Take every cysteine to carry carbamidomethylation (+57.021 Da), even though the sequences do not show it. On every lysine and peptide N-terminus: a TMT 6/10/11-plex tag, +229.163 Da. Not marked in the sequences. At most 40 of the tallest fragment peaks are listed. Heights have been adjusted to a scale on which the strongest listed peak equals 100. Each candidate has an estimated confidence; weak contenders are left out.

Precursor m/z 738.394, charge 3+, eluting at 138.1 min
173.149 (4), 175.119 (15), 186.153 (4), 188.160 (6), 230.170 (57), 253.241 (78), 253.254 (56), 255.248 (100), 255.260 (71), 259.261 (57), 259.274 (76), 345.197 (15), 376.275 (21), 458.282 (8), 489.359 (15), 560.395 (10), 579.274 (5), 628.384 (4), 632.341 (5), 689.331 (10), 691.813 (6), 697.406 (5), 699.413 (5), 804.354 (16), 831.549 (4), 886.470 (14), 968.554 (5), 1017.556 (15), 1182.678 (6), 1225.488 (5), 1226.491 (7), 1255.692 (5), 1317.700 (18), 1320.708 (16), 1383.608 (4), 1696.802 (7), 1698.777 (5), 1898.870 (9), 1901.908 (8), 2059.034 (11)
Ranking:
* DQTDDQVTIDSALAIK and a sodium ion in place of a proton (+21.982 Da), position not fixed by the fragments - 0.40
Measured neutral mass: 2212.160 Da
Identified fragments: 230.170 cleaved tag | 345.197 b1 | 376.275 y1 | 489.359 y2 | 560.395 y3 | 689.331 b4 | 804.354 b5 | 831.549 y6 | 968.554 y7 | 1182.678 y9

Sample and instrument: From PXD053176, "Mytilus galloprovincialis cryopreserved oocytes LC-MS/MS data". Source organism: Mytilus galloprovincialis. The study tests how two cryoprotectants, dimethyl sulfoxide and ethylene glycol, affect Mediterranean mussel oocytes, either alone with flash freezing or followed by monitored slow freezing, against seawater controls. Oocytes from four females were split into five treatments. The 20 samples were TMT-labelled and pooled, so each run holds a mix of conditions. Experimental condition: material: oocytes; multiplexed conditions: seawater control, DMSO 1.5 M, ethylene glycol 1.5 M, each cryoprotectant with flash freezing or monitored slow freezing; fraction: 3. Protease for the digest: trypsin. The mass spectrometer used for acquisition was LTQ Orbitrap Elite.